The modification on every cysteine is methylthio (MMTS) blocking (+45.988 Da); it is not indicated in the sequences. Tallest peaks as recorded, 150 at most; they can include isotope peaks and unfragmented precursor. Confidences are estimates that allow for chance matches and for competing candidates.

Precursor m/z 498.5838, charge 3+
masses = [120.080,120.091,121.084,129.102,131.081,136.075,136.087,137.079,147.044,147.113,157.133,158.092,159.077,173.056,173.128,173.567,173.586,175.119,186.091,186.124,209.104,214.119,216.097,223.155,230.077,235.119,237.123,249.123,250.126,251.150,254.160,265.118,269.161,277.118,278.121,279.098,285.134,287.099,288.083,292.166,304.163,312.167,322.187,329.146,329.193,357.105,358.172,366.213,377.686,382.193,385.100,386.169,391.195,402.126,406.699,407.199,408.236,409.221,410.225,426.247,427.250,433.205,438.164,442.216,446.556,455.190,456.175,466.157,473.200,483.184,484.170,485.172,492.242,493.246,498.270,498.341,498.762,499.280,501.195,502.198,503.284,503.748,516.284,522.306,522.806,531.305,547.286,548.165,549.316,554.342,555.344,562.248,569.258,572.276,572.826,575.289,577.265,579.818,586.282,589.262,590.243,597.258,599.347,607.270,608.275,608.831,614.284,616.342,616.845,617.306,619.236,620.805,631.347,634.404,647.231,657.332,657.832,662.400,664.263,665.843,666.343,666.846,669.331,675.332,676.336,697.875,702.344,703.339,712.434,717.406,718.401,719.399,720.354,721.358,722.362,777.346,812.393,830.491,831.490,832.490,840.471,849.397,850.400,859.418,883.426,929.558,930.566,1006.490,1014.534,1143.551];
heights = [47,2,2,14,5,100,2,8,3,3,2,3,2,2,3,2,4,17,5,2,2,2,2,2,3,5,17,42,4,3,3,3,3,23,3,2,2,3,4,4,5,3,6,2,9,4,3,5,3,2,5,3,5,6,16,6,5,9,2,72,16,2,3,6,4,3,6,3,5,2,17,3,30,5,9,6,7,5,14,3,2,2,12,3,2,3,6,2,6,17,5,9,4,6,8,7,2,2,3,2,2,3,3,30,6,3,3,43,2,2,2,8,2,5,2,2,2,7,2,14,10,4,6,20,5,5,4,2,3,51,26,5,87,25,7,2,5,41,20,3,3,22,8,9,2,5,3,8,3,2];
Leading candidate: YN(deam)GDNVIYKPPGR 98%
Calculated monoisotopic mass: 1492.7310 Da; Matched intensity: 35%; Bond coverage: 11 of 12; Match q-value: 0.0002; Neutral mass: 1492.730 Da
Marked peaks: imm(Y) 136.075, imm(Y) 13C 137.079, y1-NH3 158.092, y1 175.119, y5-NH3 2+ 269.161, b2 279.098, internal GDN 287.099, internal N(deam)GD 288.083, y3-NH3 312.167, internal DNV 329.146, y3 329.193, internal GDNV 386.169, internal N(deam)GDN 402.126, y4-H2O 408.236, y4-NH3 409.221, y4-NH3 13C 410.225, y4 426.247, y4 13C 427.250, y9 2+ 522.306, y9 2+ 13C 522.806, b5-NH3 548.165, y5 554.342, y5 13C 555.344, y10 2+ 579.818, b6-NH3 647.231, y12-NH3 2+ 657.332, y12-NH3 2+ 13C 657.832, b6 664.263, y12 2+ 665.843, y12 2+ 13C 666.343, y12 2+ 13C2 666.846, y6 717.406, b7 777.346, y7 830.491, y7 13C 831.490, y7 13C2 832.490, y8 929.558, y8 13C 930.566

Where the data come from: The sample was sourced from Mus musculus. The study compares the lacrimal gland proteome of a mouse model of Sjögren's disease and aqueous-deficient dry eye with wild-type control mice. Lacrimal glands from 38-week-old male NOD-derived NOR/LtJ mice and age- and sex-matched BALB/c controls were analysed by label-free quantitative proteomics. The sample: material: lacrimal gland; strain: NOR/LtJ (NOD-derived); health: Sjögren's disease model (dry eye); time: 38 weeks of age; extract: urea lysate, S-Trap tryptic digest. Protein digestion was performed with trypsin. The peptide ions were fragmented by HCD; the mass spectrometer was Orbitrap Fusion ETD.